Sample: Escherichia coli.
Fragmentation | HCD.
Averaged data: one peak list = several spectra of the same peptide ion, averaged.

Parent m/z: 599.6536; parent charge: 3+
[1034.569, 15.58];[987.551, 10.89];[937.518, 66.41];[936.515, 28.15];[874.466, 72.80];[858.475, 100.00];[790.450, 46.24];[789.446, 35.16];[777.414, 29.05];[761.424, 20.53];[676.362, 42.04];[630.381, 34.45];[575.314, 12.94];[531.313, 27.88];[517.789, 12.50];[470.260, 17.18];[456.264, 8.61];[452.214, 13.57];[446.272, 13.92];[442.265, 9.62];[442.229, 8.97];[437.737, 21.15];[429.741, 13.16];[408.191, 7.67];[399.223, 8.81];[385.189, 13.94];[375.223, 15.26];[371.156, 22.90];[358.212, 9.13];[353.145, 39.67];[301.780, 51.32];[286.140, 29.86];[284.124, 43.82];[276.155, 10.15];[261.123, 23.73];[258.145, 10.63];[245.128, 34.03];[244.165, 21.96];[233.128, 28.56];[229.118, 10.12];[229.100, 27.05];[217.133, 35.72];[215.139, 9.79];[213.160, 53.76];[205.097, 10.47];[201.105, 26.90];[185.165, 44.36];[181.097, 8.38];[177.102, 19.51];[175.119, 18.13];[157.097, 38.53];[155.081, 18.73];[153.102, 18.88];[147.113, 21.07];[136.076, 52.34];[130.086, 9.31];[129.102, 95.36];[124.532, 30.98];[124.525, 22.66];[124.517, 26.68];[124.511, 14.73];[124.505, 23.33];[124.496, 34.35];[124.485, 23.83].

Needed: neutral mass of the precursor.
In daltons, 1795.939, from (m/z − 1.00728) × 3.

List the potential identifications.
GVELAPGESVPMVGVVEK
Confidence: 0.99

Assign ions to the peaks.
129.102 -> a2, 130.086 -> y1-17, 147.113 -> y1, 157.097 -> b2, 258.145 -> a3, 276.155 -> y2, 284.124 -> PGE internal, 286.140 -> b3, 371.156 -> PGES internal, 375.223 -> y3, 385.189 -> PMVG internal, 399.223 -> b4, 429.741 -> y8^2+, 442.265 -> a5, 470.260 -> b5, 531.313 -> y5, 630.381 -> y6, 761.424 -> y7, 858.475 -> y8

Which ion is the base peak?
mz=858.475; ion=y8; description=the last 8 residues (PMVGVVEK), charge 1+

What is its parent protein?
UTP--glucose-1-phosphate uridylyltransferase (galU, P0AEP3), residues 185 to 202.